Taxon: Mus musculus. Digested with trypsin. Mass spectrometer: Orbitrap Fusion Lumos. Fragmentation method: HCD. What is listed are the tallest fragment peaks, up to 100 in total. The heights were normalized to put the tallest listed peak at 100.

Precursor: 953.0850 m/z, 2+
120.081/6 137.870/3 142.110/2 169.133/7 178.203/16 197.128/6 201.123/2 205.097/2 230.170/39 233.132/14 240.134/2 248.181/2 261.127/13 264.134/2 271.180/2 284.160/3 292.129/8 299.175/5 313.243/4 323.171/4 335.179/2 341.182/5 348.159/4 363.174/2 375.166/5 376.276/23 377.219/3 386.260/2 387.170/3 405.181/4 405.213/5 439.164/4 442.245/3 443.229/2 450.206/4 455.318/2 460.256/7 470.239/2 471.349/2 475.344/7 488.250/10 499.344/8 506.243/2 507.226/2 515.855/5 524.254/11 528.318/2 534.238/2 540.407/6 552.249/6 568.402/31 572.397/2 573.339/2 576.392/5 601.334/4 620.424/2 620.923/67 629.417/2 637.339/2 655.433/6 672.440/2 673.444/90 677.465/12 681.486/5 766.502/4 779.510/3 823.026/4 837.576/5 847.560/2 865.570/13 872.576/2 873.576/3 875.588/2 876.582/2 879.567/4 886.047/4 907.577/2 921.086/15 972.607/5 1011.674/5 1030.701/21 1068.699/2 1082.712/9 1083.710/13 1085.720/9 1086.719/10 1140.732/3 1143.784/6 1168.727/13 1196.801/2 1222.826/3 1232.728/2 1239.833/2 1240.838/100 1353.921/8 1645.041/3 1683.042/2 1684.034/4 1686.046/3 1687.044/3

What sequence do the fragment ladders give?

At charge 2+, a precursor m/z of 953.0850 gives a neutral mass of 1904.155 Da.

Starting from water plus a proton (19.018), the y series reads from the C-terminus:
y1 376.276: +357.258 = K(+229.16)
y2 475.344: +99.068 = V
y3 576.392: +101.048 = T
y4 673.444: +97.052 = P
y5 1030.701: +357.257 = K(+229.16)
y6 1143.784: +113.083 = L/I
y7 1240.838: +97.054 = P
y8 1353.921: +113.083 = L/I
y? 1645.041: +291.120 = tentatively Q + Y, order unknown
Subtracting the last y ion from MH+: 260.12 = tentatively L/I + M(+15.99), or P + Y, order unknown

Reading the b ions from the N-terminus, with a proton (1.007) as the start:
b2 261.127: +260.120 = tentatively L/I + M(+15.99), or P + Y, order unknown
b3 348.159: +87.032 = S
b4 405.181: +57.022 = G
b5 552.249: +147.068 = F
b? 1232.728: +680.479 = a gap, left open

The steps fix {260.120}SGFLPLK(+229.16)PTVK(+229.16), where a mass stands for residues that they leave open. L = Leu or Ile.

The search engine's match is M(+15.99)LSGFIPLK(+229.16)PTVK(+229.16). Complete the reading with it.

M(+15.99)L weighs 260.119, for the gap of 260.120.
Peptide mass: 1904.157 Da (calculated).

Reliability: 99%
Peak identities: 1240.84 y7 | 673.44 y4 | 620.92 y7²⁺ | 230.17 cleaved tag | 568.40 internal PLK(+229.16) | 376.28 y1 | 1030.70 y5 | 921.09 p-CH4SO²⁺ | 233.13 a2 | 1168.73 b9-CH4SO | 261.13 b2 | 865.57 internal PLK(+229.16)PTV | 677.47 y8²⁺ | 524.25 a5 | 488.25 b5-CH4SO | 1353.92 y8 | 292.13 internal SGF | 475.34 y2 | 1143.78 y6 | 655.43 y4-H2O | 120.08 immonium F | 552.25 b5 | 197.13 b2-CH4SO | 576.39 y3 | 341.18 b4-CH4SO | 681.49 internal IPLK(+229.16) | 405.21 internal LSGF | 766.50 internal PLK(+229.16)PT | 405.18 b4 | 601.33 b6-CH4SO | 823.03 y11²⁺ | 348.16 b3 | 879.57 y12²⁺ | 1222.83 y7-H2O | 387.17 b4-H2O | 284.16 b3-CH4SO | 1645.04 y11 | 779.51 y10²⁺ | 1232.73 b9 | 572.40 y6²⁺ | 471.35 internal LK(+229.16) | 534.24 b5-H2O | 205.10 internal GF | 201.12 internal LS | 455.32 internal K(+229.16)P